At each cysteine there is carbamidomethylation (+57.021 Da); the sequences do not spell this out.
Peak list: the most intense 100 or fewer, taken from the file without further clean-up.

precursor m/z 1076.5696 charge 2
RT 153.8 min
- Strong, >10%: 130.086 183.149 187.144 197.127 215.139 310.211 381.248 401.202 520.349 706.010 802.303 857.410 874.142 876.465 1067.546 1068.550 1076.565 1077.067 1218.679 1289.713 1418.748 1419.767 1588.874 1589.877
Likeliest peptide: TIADYGLEAFNNLVENLKK (confidence 90%)
Precursor mass error: +1.6 ppm
Bonds covered: 6 of 18
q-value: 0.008
Neutral mass: 2151.125 Da
Assignments: 130.086 (y1-NH3), 187.144 (a2), 197.127 (b2-H2O), 215.139 (b2), 401.202 (b4), 876.465 (y15^2+), 1067.546 (p-H2O^2+), 1076.565 (p^2+), 1077.067 (p^2+ 13C), 1218.679 (y10), 1289.713 (y11), 1418.748 (y12), 1588.874 (y14), 1589.877 (y14 13C)

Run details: organism=Nautilia sp. PV-1. Sample conditions: strain: PV-1; material: cells; genome: NZ_CP026530. The peptides come from proteins digested with trypsin. Instrument for these spectra: Q Exactive HF.